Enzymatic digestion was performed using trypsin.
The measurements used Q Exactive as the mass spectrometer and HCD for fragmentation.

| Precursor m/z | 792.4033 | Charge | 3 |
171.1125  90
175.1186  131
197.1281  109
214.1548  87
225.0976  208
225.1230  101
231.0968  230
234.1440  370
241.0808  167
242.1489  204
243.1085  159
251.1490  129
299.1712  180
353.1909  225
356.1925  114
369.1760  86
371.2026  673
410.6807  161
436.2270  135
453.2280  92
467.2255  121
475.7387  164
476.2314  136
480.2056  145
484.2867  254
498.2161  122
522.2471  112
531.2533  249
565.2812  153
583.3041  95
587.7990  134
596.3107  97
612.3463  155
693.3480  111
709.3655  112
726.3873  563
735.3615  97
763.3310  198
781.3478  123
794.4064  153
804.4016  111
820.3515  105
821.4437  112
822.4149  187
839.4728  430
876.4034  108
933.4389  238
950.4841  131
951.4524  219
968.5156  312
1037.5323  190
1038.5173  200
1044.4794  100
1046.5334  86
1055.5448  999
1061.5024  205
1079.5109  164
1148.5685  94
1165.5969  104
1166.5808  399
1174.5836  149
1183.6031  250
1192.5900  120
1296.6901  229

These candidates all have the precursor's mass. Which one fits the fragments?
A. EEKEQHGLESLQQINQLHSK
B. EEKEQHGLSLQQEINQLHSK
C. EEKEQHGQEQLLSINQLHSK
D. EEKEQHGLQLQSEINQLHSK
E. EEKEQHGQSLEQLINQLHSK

Final answer: D, EEKEQHGLQLQSEINQLHSK.

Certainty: 0.99
Matched peaks:
int GL 171.1125
int LQ-28 214.1548
int HS 225.0976
a2 231.0968
y2 234.1440
b2-18 241.0808
int LQ 242.1489
int NQ 243.1085
int LH 251.1490
int GLQ 299.1712
y3-18 353.1909
int INQ 356.1925
b3-18 369.1760
y3 371.2026
b7-18^2 410.6807
int QHGL 436.2270
b8-18^2 467.2255
b8^2 476.2314
y4 484.2867
b4-18 498.2161
b9-18^2 531.2533
y10-18^2 583.3041
b10-18^2 587.7990
y5 612.3463
y6-17 709.3655
y6 726.3873
b6-18 763.3310
b6 781.3478
b7-18 820.3515
y7 839.4728
b8-18 933.4389
b8 951.4524
y8 968.5156
y9-18 1037.5323
y9-17 1038.5173
y9 1055.5448
b9-18 1061.5024
b9 1079.5109
y10-18 1165.5969
y10-17 1166.5808
b10-18 1174.5836
y10 1183.6031
b10 1192.5900
y11 1296.6901